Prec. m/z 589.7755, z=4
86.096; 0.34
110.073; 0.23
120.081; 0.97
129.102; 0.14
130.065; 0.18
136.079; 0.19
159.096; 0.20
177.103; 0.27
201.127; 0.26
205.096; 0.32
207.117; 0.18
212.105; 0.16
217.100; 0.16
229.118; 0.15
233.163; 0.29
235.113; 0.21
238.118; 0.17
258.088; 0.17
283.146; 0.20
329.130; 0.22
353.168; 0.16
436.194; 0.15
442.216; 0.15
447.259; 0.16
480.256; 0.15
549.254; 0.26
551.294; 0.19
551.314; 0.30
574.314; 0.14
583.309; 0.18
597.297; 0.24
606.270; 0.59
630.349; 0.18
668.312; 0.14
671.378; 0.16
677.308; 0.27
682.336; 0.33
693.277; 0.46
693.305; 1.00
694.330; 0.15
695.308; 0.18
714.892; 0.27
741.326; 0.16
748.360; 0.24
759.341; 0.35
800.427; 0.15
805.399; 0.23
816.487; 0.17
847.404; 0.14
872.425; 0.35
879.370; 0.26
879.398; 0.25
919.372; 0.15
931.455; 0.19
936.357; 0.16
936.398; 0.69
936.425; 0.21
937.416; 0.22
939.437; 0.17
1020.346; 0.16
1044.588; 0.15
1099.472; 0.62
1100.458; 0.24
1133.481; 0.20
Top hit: LTESPC(cam)ALVASQYGWSGNMER (90%)
Theoretical neutral mass: 2355.0624 Da
Precursor error: +4.5 ppm
Explained intensity: 32%
Bonds covered: 7 of 20
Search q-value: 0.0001
Organism: Homo sapiens
Matched peaks: 549.254: y_4; 606.270: y_5; 693.305: y_6; 936.398: y_8; 1099.472: y_9; 759.341: b_7; 872.425: b_8; 919.372: y_8-NH3; 741.326: b_7-H2O; 329.130: int. PC(cam)A; 442.216: int. PC(cam)AL; 86.096: imm(L/I); 136.079: imm(Y); 159.096: imm(W)

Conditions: Species of origin: Homo sapiens. Conditions of this sample: material: induced pluripotent stem cells; strain: 32R1-P32. The digest was prepared with trypsin. The data come from TripleTOF 5600.